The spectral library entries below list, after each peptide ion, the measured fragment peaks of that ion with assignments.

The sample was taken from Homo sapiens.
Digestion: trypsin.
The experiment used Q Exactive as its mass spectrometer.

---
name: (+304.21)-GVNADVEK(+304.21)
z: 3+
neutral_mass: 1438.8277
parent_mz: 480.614
masses: [305.211, 362.235, 388.288, 433.309, 451.317, 461.304, 486.798, 543.340, 562.352, 575.346, 580.361, 599.882, 618.389, 646.383, 679.429, 744.383, 761.410, 794.454, 860.480, 929.551]
heights: [76, 141, 37, 29, 636, 297, 37, 76, 125, 411, 812, 52, 28, 141, 152, 45, 999, 30, 39, 62]
ion: [null, "b1", null, "a2", "y1", "b2", null, null, "y2-H2O", "b3", "y2", null, "a4", "b4", "y3", "b5-NH3", "b5", "y4", "b6", null]
P(correct): 99%

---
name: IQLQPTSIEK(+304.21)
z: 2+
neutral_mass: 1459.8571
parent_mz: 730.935
masses: [355.233, 372.261, 388.288, 451.318, 459.368, 483.290, 492.243, 562.353, 580.361, 627.356, 693.445, 736.474, 780.475, 795.446, 835.542, 881.526, 978.577, 1218.619]
heights: [158, 53, 19, 161, 42, 68, 17, 18, 219, 28, 56, 180, 118, 102, 37, 39, 999, 179]
ion: ["b3", null, null, "y1", null, "b4", null, "y2-H2O", "y2", null, "y3", null, "y4", null, null, null, "y6", null]
P(correct): 99%

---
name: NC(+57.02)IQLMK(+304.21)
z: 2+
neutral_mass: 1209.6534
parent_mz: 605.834
masses: [275.080, 297.154, 388.164, 402.181, 405.190, 418.298, 451.319, 459.369, 499.198, 516.223, 523.257, 542.406, 582.360, 612.578, 629.306, 695.443, 705.430, 806.476, 823.500, 936.587, 1076.965]
heights: [630, 225, 426, 63, 54, 39, 696, 54, 50, 118, 81, 78, 999, 46, 66, 624, 60, 169, 531, 361, 130]
ion: ["b2", null, "b3", "internal C(+57.02)IQ", null, null, "y1", null, "b4-NH3", "b4", null, null, "y2", null, "b5", "y3", null, "y4-NH3", "y4", "y5", null]
P(correct): 99%